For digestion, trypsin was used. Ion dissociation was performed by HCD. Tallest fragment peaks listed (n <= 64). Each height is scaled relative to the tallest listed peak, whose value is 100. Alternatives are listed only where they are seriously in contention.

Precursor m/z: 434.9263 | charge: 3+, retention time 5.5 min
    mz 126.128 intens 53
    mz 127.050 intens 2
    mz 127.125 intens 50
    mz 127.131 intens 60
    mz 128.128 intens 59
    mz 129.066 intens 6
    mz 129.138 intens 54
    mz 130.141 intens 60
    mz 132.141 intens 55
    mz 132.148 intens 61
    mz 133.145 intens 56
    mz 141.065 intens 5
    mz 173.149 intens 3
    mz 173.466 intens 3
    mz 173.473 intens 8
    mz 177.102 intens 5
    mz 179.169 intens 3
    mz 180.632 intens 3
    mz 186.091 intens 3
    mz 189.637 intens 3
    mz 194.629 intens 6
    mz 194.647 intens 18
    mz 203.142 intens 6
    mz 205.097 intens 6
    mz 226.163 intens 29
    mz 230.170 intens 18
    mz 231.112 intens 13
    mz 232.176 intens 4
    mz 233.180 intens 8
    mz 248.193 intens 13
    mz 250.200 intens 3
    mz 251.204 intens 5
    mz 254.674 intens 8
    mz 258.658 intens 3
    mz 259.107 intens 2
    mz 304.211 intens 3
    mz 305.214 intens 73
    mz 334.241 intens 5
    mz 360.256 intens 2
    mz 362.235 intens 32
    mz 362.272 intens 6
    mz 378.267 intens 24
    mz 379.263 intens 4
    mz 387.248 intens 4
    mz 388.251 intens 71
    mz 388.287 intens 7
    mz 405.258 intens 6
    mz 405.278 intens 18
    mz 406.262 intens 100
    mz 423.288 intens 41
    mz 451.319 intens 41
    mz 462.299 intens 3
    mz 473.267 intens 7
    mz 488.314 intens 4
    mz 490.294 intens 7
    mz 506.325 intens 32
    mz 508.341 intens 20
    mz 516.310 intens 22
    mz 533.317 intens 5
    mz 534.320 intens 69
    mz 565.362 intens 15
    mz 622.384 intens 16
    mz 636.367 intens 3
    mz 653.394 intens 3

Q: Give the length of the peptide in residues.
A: Its length is 7 residues.

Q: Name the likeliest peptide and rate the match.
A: (itraq8)-TQFGGGK(itraq8) [confident]

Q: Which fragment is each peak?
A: {"b1": 406.262, "whole tag": 305.214, "b2": 534.320, "y1": 451.319, "a2": 506.325, "y1 2+": 226.163, "a1": 378.267, "b2-H2O": 516.310, "y2": 508.341, "y4": 622.384, "y3": 565.362, "y2 2+": 254.674, "a3": 653.394}

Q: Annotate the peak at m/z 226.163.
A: m/z 226.163 is y1 2+: the last residue (K), charge 2+.

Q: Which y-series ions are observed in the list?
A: y1, y2, y3 and y4.

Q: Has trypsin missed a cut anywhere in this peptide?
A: No, none.

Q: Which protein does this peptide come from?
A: Small ribosomal subunit protein eS24A (RPS24A, P0CX31), residues 62 to 68.